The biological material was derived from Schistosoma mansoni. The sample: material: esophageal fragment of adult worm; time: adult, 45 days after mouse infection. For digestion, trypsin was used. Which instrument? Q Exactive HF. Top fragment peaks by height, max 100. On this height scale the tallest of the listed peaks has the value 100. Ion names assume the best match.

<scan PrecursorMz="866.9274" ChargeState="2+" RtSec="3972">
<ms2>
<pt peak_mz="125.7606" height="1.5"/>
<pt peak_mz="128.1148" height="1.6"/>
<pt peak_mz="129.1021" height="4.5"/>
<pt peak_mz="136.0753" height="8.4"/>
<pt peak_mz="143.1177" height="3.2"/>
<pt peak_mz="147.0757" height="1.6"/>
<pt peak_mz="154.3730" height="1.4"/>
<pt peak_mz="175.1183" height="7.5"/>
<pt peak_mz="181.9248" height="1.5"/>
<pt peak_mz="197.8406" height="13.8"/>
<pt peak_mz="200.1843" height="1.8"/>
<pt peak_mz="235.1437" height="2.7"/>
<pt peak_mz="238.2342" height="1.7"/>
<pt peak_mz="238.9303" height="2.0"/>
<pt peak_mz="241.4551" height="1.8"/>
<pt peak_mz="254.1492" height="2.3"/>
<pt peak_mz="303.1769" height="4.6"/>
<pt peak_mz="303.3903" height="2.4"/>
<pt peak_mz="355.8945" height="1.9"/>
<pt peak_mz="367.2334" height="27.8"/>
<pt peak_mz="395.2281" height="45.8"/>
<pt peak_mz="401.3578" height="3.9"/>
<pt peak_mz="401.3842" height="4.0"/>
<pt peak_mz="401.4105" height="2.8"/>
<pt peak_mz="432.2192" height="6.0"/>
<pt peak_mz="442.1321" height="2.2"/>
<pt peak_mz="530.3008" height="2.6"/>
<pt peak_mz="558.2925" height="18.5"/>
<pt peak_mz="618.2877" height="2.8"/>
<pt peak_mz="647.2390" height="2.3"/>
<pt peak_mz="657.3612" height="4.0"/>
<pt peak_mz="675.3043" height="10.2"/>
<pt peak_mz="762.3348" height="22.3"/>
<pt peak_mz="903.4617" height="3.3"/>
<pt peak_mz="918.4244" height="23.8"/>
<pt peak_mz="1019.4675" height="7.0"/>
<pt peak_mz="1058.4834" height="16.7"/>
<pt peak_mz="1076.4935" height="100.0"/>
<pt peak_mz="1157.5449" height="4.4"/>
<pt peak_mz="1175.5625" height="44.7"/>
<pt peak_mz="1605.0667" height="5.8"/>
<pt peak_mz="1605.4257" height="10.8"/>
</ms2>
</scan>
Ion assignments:
136.0753 → immonium Y
175.1183 → y1
254.1492 → a3
303.1769 → y3
367.2334 → a4
395.2281 → b4
432.2192 → y4
558.2925 → b5
618.2877 → y6
657.3612 → b6
675.3043 → y7
762.3348 → y8
918.4244 → y10
1019.4675 → y11
1058.4834 → y12-H2O
1076.4935 → y12
1157.5449 → y13-H2O
1175.5625 → y13
Putative peptide: (-17.03)-QGILYVGTGVSGGEEGAR (firm)
Mods: cyclisation to pyroglutamate on the N-terminus
Mass error: -1.5 ppm
Matched intensity: 82%
Cleavages seen: 11 of 17
Taxon: Schistosoma mansoni
Neutral mass: 1731.840 Da